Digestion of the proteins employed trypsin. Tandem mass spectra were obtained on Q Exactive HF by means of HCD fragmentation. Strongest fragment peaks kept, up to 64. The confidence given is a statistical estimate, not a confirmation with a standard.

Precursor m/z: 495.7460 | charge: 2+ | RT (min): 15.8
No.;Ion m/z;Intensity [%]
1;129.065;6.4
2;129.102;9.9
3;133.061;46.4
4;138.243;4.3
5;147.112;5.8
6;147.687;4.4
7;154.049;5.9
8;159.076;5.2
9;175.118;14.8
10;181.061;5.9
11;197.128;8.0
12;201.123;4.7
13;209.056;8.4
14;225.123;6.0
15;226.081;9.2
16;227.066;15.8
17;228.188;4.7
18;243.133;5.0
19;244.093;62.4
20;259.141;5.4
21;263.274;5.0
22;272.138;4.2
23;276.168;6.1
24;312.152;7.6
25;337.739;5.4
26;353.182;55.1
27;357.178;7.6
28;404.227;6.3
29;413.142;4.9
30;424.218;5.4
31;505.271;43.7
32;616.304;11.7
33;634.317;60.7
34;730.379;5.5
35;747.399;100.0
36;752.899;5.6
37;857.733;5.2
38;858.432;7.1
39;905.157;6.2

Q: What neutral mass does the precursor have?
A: 989.477 Da, from (m/z − 1.00728) × 2.

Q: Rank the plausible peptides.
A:
1) DQLETQTR [confident]

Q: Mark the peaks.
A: 175.12 = y1, 276.17 = y2, 404.23 = y3, 505.27 = y4, 634.32 = y5, 747.40 = y6, 244.09 = b2, 357.18 = b3, 259.14 = y2-NH3, 616.30 = y5-H2O, 730.38 = y6-NH3, 858.43 = y7-NH3, 226.08 = b2-H2O, 227.07 = b2-NH3, 225.12 = internal LE-H2O, 243.13 = internal LE

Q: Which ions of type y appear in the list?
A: y1, y2, y3, y4, y5 and y6.

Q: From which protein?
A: Myocilin (MYOC, Q99972), residues 129 to 136.

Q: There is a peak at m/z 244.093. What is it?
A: The ion b2 gives the peak at m/z 244.093; it corresponds to the first 2 residues (DQ), charge 1+.